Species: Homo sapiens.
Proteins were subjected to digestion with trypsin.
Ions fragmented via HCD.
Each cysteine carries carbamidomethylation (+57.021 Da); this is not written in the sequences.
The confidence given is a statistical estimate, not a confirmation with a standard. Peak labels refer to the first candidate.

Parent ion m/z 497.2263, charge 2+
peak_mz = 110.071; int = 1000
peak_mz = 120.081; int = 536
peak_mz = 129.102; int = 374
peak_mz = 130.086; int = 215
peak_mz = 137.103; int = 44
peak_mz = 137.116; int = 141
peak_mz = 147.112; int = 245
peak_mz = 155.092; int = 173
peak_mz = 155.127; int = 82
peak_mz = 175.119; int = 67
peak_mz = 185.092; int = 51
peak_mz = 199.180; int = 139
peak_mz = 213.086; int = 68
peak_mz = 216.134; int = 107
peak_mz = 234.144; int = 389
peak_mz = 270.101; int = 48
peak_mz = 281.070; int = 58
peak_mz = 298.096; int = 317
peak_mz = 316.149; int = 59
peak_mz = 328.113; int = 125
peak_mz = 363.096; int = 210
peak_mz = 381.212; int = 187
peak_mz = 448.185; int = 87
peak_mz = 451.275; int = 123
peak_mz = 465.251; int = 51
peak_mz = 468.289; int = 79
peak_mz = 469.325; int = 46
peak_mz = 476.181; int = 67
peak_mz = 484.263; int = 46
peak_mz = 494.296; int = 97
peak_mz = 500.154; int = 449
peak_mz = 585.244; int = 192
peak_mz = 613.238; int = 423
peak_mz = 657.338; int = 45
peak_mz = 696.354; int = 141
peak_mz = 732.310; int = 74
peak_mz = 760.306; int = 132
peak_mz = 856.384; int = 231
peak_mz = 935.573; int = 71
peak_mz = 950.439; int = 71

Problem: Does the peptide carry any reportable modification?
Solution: None.

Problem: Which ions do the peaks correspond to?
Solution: y1 +K = 147.112; y2 +S = 234.144; y3 +F = 381.212; y4 +I = 494.296; y6 +SD = 696.354; y7 +C = 856.384; b2 +HC = 298.096; b4 +SD = 500.154; b5 +I = 613.238; b6 +F = 760.306; y1-H2O = 129.102; y1-NH3 = 130.086; y2-H2O = 216.134; a2 = 270.101; a5 = 585.244; a6 = 732.310; internal SDI = 316.149; internal CSD = 363.096; internal CSDI = 476.181; immonium H = 110.071; immonium F = 120.081

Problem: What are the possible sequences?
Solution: HCSDIFSK
Assignment confidence: 0.99

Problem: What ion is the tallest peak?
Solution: It is immonium H at m/z 110.071: the immonium ion of histidine.